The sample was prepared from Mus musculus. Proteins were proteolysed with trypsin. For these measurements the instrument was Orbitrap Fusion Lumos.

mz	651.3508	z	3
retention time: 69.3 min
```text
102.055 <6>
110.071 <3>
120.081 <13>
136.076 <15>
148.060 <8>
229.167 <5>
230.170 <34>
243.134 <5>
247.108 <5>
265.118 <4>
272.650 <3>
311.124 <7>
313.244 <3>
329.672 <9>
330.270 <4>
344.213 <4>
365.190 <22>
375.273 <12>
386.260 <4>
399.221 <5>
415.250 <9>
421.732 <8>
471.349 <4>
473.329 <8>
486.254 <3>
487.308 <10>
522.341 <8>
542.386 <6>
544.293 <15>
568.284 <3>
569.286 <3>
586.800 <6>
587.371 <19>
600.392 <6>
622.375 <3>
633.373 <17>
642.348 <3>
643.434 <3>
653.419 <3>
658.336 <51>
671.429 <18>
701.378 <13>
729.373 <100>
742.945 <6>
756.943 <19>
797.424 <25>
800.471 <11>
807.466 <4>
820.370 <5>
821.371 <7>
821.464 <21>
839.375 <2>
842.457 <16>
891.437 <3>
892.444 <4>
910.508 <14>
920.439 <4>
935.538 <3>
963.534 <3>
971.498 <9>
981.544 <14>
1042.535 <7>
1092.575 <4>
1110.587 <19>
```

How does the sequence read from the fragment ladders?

Taking the precursor at m/z 651.3508 with its charge of 3+, we get a neutral mass of 1951.031 Da.

The y ladder begins at 19.018 (water plus a proton) and is read from the C-terminus:
y1 148.060: +129.042 = E
y2 311.124: +163.064 = Y
y4 797.424: +486.300 = maybe E + K(+229.16); order not shown
y5 910.508: +113.084 = L/I
y6 981.544: +71.036 = A
y7 1110.587: +129.043 = E
Subtract the last y ion from the whole peptide (MH+): 841.45 = an unresolved gap

Stepping through the b ions from the N-terminus, beginning from a proton (1.007):
b1 344.213: +343.206 = N with the terminal +229.16
b2 415.250: +71.037 = A
b3 544.293: +129.043 = E
b4 658.336: +114.043 = N
b5 729.373: +71.037 = A
b6 842.457: +113.084 = L/I
b7 971.498: +129.041 = E
b8 1042.535: +71.037 = A

Putting the steps together: (tmt)-NAENALEAL<486.300>YE. This is not a full sequence. Each L may be isoleucine.

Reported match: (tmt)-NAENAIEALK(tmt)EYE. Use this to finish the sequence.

Gap 486.300 -> K(tmt)E (486.300)
Its calculated mass is 1951.030 Da, and the precursor gives 1951.031.

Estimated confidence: very high
Explained peaks: {"729.373": "b5", "658.336": "b4", "230.170": "cleaved tag", "797.424": "y4", "821.464": "b11^2+", "1110.587": "y7", "756.943": "b10^2+", "671.429": "EALK(tmt) internal", "842.457": "b6", "544.293": "b3", "136.076": "immonium Y", "910.508": "y5", "981.544": "y6", "701.378": "a5", "487.308": "K(tmt)E internal", "415.250": "b2", "971.498": "b7", "148.060": "y1", "1042.535": "b8", "311.124": "y2", "542.386": "ALK(tmt) internal", "102.055": "immonium E", "600.392": "LK(tmt)E internal", "243.134": "IE internal", "344.213": "b1", "1092.575": "y7-H2O", "471.349": "LK(tmt) internal", "963.534": "y6-H2O"}